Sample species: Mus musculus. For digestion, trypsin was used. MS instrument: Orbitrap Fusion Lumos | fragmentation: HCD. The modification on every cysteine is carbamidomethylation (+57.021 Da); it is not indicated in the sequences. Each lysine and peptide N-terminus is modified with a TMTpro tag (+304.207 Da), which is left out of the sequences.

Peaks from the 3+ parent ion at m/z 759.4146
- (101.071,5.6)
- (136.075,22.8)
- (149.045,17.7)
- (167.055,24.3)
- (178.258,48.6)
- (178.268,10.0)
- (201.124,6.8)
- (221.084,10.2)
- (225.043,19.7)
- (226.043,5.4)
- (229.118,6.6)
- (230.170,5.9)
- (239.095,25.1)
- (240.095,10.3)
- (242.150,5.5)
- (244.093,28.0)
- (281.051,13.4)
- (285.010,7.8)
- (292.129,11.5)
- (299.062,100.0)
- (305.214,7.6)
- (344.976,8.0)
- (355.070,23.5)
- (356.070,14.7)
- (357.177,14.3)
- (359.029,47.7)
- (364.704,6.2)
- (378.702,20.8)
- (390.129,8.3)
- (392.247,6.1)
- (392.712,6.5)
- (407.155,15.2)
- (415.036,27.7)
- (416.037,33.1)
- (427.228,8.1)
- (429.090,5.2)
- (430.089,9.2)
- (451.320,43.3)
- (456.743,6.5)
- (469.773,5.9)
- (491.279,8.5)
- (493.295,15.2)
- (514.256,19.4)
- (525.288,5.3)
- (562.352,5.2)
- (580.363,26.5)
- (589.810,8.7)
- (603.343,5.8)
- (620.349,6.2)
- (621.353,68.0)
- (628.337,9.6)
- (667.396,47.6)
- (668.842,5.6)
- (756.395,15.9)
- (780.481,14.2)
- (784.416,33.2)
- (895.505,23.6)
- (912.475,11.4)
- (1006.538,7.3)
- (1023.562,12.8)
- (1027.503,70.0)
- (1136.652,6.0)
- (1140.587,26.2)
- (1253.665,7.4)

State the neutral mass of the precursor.
Computed: 2275.222 Da. Method: (m/z − 1.00728) × 3.

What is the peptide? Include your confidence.
STQYQDLLQDLSEK
Chance of being right: 99%

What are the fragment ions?
y1 451.320
y2 580.363
y3 667.396
y4 780.481
y5 895.505
y6 1023.562
y7 1136.652
b1 392.247
b2 493.295
b3 621.353
b4 784.416
b5 912.475
b6 1027.503
b7 1140.587
b8 1253.665
y2-18 562.352
y6-17 1006.538
b3-18 603.343
QDL internal 357.177
YQD internal 407.155
imm(Q) 101.071
imm(Y) 136.075
whole tag 305.214